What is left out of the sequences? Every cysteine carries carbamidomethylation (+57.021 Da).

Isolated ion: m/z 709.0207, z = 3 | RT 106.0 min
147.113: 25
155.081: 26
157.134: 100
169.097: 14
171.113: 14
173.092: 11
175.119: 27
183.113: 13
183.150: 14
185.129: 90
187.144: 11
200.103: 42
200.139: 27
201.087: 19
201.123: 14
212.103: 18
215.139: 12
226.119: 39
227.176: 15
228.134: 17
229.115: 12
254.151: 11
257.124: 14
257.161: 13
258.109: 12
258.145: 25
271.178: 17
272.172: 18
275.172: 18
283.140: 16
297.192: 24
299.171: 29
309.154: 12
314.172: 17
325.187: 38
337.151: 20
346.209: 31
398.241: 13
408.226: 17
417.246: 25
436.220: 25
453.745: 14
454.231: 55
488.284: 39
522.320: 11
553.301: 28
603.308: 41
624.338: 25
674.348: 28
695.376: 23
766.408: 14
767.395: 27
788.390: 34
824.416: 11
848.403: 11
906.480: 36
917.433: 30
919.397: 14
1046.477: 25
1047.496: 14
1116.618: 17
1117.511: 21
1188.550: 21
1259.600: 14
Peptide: ALEPGAVEVAAAEENADAAAQK (99%)
Modifications: none; Mass error: +3.2 ppm; Matched intensity: 60%; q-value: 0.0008; Protein: Calponin homology domain-containing protein (chdp-1, P91027); Location: 173-194; Neutral mass: 2124.040 Da; Termini: one end was not made by the enzyme; Order not fixed by the main ion series: A1-L2, P4-E8, V9-A10
Fragment assignments: 147.11 [y1] | 275.17 [y2] | 346.21 [y3] | 417.25 [y4] | 488.28 [y5] | 603.31 [y6] | 674.35 [y7] | 788.39 [y8] | 917.43 [y9] | 1046.48 [y10] | 1117.51 [y11] | 1188.55 [y12] | 185.13 [b2] | 314.17 [b3] | 767.40 [b8] | 257.16 [y2-H2O] | 258.15 [y2-NH3] | 157.13 [a2] | 155.08 [int. PG] | 171.11 [int. AV] | 173.09 [int. AE-CO] | 200.10 [int. AQ] | 201.09 [int. AE] | 226.12 [int. PGA] | 228.13 [int. GAV] | 258.11 [int. ADA] | 325.19 [int. PGAV] | 454.23 [int. PGAVE] | 553.30 [int. PGAVEV]

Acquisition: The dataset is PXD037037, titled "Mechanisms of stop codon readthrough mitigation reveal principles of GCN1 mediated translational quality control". Species listed for the study: Caenorhabditis elegans and Homo sapiens. The sample was digested using trypsin. Fragment spectra were generated by HCD and measured on Q Exactive HF.